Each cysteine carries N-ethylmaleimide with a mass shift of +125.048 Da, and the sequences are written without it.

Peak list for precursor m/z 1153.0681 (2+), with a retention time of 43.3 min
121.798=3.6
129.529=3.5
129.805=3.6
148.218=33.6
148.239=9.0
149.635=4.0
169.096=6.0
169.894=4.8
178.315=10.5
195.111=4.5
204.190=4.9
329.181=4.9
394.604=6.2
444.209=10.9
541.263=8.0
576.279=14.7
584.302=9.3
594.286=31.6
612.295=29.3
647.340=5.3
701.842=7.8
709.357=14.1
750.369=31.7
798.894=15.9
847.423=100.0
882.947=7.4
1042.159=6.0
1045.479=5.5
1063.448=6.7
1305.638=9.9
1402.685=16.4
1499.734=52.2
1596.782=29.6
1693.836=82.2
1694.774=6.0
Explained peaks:
- y6, 647.34
- y12, 1305.64
- y13 +P, 1402.69
- y13++, 701.84
- y14 +P, 1499.73
- y14++, 750.37
- y15 +P, 1596.78
- y15++, 798.89
- y16 +P, 1693.84
- y16++, 847.42
- y17++ +A, 882.95
- b2 +PA, 169.10
- b6, 541.26
- b7 +A, 612.30
- b8 +P, 709.36
- b7-H2O, 594.29
- a7, 584.30
- int PP, 195.11
- int PSSTA, 444.21
Likeliest peptide: PAPSSTAPPPPPPATYETGVQDK
P(correct): 90%
Modifications: none
Elemental formula: C103H157N25O35
Monoisotopic mass: 2304.1274 Da
Precursor mass error: -2.5 ppm
Matched intensity: 79%
Backbone bonds with an ion: 8 of 22
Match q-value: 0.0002
Protein match: Acetyltransferase (FGENESH: predicted gene_10.114, A0A0K3CQF1)
Taxon: Rhodotorula toruloides
Neutral mass: 2304.122 Da
Residues whose order the peaks leave open: P1-A2, P3-T6, P12-E17, T18-K23

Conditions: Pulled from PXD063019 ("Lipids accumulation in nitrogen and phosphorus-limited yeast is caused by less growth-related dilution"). The study covers Yarrowia lipolytica and Rhodotorula toruloides. Recorded for this sample: strain: IFO0880; material: cells; method: label-free data-dependent acquisition, Orbitrap Fusion Lumos. Cleavage enzyme: trypsin. For these spectra the fragmentation method was HCD.